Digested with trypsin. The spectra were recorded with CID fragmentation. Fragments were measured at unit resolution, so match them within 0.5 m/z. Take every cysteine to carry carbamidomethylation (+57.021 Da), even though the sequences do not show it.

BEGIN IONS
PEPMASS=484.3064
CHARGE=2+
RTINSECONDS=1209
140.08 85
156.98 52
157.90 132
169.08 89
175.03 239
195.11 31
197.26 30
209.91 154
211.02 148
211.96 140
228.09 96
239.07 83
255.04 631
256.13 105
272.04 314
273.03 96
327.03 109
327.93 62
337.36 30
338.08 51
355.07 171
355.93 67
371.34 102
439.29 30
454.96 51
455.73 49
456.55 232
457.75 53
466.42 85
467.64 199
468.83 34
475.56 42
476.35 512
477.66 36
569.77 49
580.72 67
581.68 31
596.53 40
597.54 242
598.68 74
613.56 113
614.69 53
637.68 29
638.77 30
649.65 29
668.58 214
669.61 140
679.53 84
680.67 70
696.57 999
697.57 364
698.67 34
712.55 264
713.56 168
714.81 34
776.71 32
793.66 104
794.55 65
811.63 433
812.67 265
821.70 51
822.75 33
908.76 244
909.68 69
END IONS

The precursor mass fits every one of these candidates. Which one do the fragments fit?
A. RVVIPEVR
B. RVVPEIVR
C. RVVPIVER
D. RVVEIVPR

D
Matched ions (b and y): 8 for A, 8 for B, 7 for C and 11 for D.

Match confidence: near certain, 99%
Fragment assignments: y1 (175.03); b2-NH3 (239.07); y2 (272.04); b3-H2O (337.36); y3 (371.34); b4-H2O (466.42); p-H2O^2 (475.56); y5-NH3 (596.53); b5 (597.54); b5 iso1 (598.68); y5 (613.56); y5 iso1 (614.69); a6 (668.58); b6-NH3 (679.53); b6 (696.57); b6 iso1 (697.57); y6 (712.55); b7-NH3 (776.71); b7 (793.66); y7 (811.63); y7 iso1 (812.67)